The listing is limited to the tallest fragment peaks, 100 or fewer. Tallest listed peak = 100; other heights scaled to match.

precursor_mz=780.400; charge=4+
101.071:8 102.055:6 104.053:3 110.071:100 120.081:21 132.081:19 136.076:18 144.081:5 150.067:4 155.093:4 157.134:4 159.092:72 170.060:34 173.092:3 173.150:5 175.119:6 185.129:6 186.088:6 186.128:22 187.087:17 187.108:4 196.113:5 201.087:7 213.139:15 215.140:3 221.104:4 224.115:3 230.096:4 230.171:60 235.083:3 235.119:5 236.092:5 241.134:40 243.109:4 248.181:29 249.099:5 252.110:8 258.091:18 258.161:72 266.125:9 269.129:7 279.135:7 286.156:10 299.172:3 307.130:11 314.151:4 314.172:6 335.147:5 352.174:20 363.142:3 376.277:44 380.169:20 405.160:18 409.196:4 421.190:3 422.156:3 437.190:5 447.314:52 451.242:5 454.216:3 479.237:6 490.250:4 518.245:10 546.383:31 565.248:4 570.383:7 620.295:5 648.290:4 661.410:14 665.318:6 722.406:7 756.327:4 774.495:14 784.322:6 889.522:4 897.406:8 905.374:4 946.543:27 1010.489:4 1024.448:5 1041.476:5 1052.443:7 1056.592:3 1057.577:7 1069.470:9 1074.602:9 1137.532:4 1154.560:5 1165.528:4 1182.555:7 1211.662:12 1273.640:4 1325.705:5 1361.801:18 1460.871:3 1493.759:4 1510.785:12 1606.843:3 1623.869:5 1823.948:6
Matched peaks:
y(1) +K[+229.1629]: 376.277
y(2) +A: 447.314
y(3) +V: 546.383
y(4) +D: 661.410
y(5) +L: 774.495
y(6) +D: 889.522
y(7) +G: 946.543
y(8) +Q: 1074.602
y(9) +H: 1211.662
y(10) +N: 1325.705
y(12) +GQ: 1510.785
y(13) +I: 1623.869
y(15) +AE: 1823.948
b(2) +WV: 286.156
b(6): 665.318
b(9) +PC[+57.0215]F: 1069.470
b(10) +I: 1182.555
y(8)-H2O: 1056.592
y(8)-NH3: 1057.577
y(12)-NH3: 1493.759
y(13)-NH3: 1606.843
b(6)-NH3: 648.290
b(8)-NH3: 905.374
b(9)-NH3: 1052.443
b(10)-NH3: 1165.528
a(2): 258.161
a(9): 1041.476
a(10): 1154.560
internal-IA-CO: 157.134
internal-AE-CO: 173.092
internal-IA: 185.129
internal-GQ: 186.088
internal-AE: 201.087
internal-NH-CO: 224.115
internal-PC[+57.0215]-CO: 230.096
internal-HP: 235.119
internal-QN: 243.109
internal-NH: 252.110
internal-PC[+57.0215]: 258.091
internal-QH: 266.125
internal-IGQ: 299.172
internal-IAE: 314.172
internal-QNH: 380.169
internal-PC[+57.0215]F: 405.160
internal-C[+57.0215]FI: 421.190
internal-GQNH: 437.190
internal-PC[+57.0215]FI: 518.245
imm. Q: 101.071
imm. E: 102.055
imm. H: 110.071
imm. F: 120.081
imm. W: 159.092
cleaved tag: 230.171
First choice: WVGGQHPC[+57.0215]FIIAEIGQNHQGDLDVAK[+229.1629] [99%]
PTMs: carbamidomethylation on C8 and a TMT 6/10/11-plex tag on K26
Formula: C136[13C]4H213N38[15N]O40S
Intensity explained: 66%
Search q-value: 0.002

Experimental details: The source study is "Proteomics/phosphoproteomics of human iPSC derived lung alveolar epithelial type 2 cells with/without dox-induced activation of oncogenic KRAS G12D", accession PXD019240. The sample under study is from Homo sapiens. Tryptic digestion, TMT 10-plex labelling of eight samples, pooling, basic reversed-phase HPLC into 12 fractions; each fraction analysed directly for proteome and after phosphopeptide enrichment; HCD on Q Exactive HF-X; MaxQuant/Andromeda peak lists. Experimental condition: strain: iPSC line with NKX2-1 GFP and SFTPC tdTomato reporters; material: iPSC-derived alveolar epithelial type 2 cells; genotype: doxycycline-inducible KRAS G12D in AAVS1; extract: whole proteome; tmt mix: doxycycline vs vehicle. Protein cleavage by trypsin. The data come from Q Exactive HF-X. Where isotope peaks gave a fragment's charge, it was converted to its singly charged m/z.